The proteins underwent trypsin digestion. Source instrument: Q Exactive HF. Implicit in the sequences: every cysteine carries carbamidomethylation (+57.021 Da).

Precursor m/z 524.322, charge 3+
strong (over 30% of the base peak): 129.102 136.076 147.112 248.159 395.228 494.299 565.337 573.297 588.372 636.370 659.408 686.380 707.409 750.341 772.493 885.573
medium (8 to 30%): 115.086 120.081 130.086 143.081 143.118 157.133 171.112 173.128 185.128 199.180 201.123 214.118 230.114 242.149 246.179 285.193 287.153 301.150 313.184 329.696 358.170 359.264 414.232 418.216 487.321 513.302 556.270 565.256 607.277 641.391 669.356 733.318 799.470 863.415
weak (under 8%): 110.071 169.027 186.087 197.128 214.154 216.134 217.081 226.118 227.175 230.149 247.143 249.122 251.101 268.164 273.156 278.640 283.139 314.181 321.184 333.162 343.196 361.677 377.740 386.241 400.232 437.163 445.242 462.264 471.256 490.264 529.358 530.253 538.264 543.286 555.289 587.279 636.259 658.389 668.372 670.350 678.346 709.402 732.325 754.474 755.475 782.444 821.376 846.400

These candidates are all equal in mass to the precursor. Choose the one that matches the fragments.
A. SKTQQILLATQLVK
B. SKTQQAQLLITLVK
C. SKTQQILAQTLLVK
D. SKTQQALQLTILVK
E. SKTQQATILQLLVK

Select A (SKTQQILLATQLVK).

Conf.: 99%
What each peak is:
y1-18	129.102
y1-17	130.086
y1	147.112
b4-18^2	214.118
b2	216.134
y2	246.179
b5-17^2	278.640
internal ATQ-18	283.139
b5^2	287.153
internal ATQ	301.150
internal TQL	343.196
internal TQQ	358.170
y3	359.264
y7-18^2	377.740
b7^2	400.232
internal LATQ	414.232
b4	445.242
internal TQQI	471.256
y4	487.321
b5-18	555.289
b5-17	556.270
b5	573.297
y5	588.372
y6-18	641.391
a6	658.389
y6	659.408
b6-18	668.372
b6-17	669.356
b6	686.380
y7-18	754.474
y7-17	755.475
y7	772.493
b7-17	782.444
b7	799.470
y8	885.573